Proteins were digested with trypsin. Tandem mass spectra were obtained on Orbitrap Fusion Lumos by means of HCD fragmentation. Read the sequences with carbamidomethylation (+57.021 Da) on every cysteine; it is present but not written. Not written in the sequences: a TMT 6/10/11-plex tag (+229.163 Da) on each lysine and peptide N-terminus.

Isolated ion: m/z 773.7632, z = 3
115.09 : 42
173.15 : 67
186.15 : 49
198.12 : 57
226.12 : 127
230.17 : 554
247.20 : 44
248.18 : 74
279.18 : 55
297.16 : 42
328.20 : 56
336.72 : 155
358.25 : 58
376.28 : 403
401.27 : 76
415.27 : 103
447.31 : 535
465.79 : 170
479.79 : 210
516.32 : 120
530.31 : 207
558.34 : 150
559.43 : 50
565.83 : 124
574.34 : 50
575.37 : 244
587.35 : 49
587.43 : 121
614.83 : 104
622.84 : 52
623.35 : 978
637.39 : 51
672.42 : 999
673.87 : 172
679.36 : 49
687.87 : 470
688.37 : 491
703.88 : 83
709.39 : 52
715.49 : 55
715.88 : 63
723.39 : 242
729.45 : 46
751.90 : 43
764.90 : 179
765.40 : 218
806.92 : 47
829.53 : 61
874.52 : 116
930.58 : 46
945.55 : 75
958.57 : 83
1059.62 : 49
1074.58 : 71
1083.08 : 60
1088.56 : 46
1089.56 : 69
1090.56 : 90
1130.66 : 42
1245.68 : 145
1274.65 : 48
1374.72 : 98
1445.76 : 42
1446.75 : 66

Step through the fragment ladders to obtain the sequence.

With m/z 773.7632 and charge 3+, the precursor has a neutral mass of 2318.268 Da.

y ions read from the C-terminal end; the starting point is water plus a proton (19.018):
y1 376.28: +357.26 = K(+229.16)
y2 447.31: +71.03 = A
y3 575.37: +128.06 = Q
y4 672.42: +97.05 = P
y6 874.52: +202.10 = a gap consistent with T + T
y7 945.55: +71.03 = A
The last y ion falls 1373.73 short of MH+, which corresponds to a stretch that the mass alone does not identify

b ladder (N-terminus first), start = proton (1.007):
b1 587.43: +586.42 = K(+229.16) with the terminal +229.16
b2 715.49: +128.06 = Q
b3 829.53: +114.04 = N
b4 958.57: +129.04 = E
b5 1059.62: +101.05 = T
b6 1130.66: +71.04 = A
b7 1245.68: +115.02 = D
b8 1374.72: +129.04 = E
b9 1445.76: +71.04 = A

From these steps alone: KQNETADEA<gap 202.10>PQAK.

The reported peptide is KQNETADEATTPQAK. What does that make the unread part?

TT accounts for the 202.10 gap (calc. 202.095).
Whole peptide: calculated 2318.269 Da, measured 2318.268.

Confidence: firm
Labelled peaks: 198.12 is int. PQ-28, 226.12 is int. PQ, 230.17 is intact tag, 297.16 is int. PQA, 328.20 is y4-17(2+), 336.72 is y4(2+), 358.25 is b2(2+), 376.28 is y1, 415.27 is b3(2+), 447.31 is y2, 479.79 is b4(2+), 530.31 is b5(2+), 558.34 is y3-17, 559.43 is a1, 565.83 is b6(2+), 575.37 is y3, 587.43 is b1, 614.83 is b7-17(2+), 623.35 is b7(2+), 672.42 is y4, 679.36 is b8-17(2+), 687.87 is b8(2+), 688.37 is b8(2+) iso1, 715.49 is b2, 723.39 is b9(2+), 764.90 is b10-18(2+), 765.40 is b10-18(2+) iso1, 829.53 is b3, 874.52 is y6, 930.58 is a4, 945.55 is y7, 958.57 is b4, 1059.62 is b5, 1130.66 is b6, 1245.68 is b7, 1374.72 is b8, 1445.76 is b9, 1446.75 is b9 iso1